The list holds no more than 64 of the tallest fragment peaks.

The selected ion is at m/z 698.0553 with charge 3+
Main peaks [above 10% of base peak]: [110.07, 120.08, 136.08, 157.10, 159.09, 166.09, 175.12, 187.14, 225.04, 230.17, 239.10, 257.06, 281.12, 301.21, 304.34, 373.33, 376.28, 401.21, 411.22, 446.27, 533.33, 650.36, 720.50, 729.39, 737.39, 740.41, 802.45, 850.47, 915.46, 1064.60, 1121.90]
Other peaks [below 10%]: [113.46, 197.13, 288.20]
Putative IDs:
#1 VGLSGMAIADITLLSGFSALR (almost certain)
Elemental formula: C93H158N24O28S; Matched intensity: 49%; Bonds covered: 10 of 20; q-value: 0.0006; Precursor neutral mass: 2091.144 Da; Order not shown by the fragments: V1-G2, L3-I8, A9-D10, T12-L13, G16-F17, S18-A19
Ions assigned: 175.12 (y(1) +R), 288.20 (y(2) +L), 446.27 (y(4) +SA), 650.36 (y(6) +GF), 737.39 (y(7) +S), 850.47 (y(8) +L), 1064.60 (y(10) +TL), 157.10 (b(2) +VG), 729.39 (b(8)), 915.46 (b(10) +AD), 120.08 (immonium F)

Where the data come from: Taxon: Canis lupus familiaris. Sample conditions: material: cerebrospinal fluid. Proteolysis: trypsin. Data acquired on Q Exactive Plus.